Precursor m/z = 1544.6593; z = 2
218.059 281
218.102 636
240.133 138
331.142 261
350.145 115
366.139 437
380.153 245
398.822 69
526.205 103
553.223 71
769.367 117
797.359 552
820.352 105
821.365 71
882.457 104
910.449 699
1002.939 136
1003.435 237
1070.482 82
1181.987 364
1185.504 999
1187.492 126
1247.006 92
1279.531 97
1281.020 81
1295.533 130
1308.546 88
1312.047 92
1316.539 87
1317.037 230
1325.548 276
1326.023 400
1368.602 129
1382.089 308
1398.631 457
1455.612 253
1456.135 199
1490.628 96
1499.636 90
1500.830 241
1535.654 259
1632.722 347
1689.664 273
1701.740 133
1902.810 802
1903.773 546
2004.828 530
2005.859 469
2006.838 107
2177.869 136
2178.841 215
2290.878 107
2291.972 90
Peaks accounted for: b10 at 1185.504; b8 at 910.449; b7 at 797.359; y16 at 1903.773; b17 at 2004.828; b12 at 1398.631; b20^2 at 1181.987; b14 at 1632.722; b24^2 at 1382.089; b2 at 218.059; b23^2 at 1325.548; b3 at 331.142; precursor-18^2 at 1535.654; b25^2 at 1455.612; b17^2 13C at 1003.435; b23-17^2 at 1317.037; y18 at 2178.841; b17^2 at 1002.939; a7 at 769.367; int. HIC[Carbamidomethyl]D at 526.205; y21^2 at 1279.531; y19 at 2291.972; b23-18^2 at 1316.539; b9 at 1070.482; b22-18^2 at 1281.020
Possible peptides:
1) GC[Carbamidomethyl]LLSEHIC[Carbamidomethyl]DGRPHC[Carbamidomethyl]PDGWDESAIFC[Carbamidomethyl] (confidence 0.90)
PTMs: carbamidomethylation on C2, carbamidomethylation on C9, carbamidomethylation on C15 and carbamidomethylation on C26 | Monoisotopic mass: 3087.2732 Da | Precursor error: +10.0 ppm | Matched intensity: 57% | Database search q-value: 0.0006 | Protein: Ig-like domain-containing protein (DPMN_161656, A0A9D4EQ48) | Specificity: one end was not made by the enzyme

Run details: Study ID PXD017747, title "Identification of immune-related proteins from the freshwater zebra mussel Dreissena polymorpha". Taxonomy: Dreissena polymorpha. Proteolysis was carried out with trypsin. Which instrument? Q Exactive HF.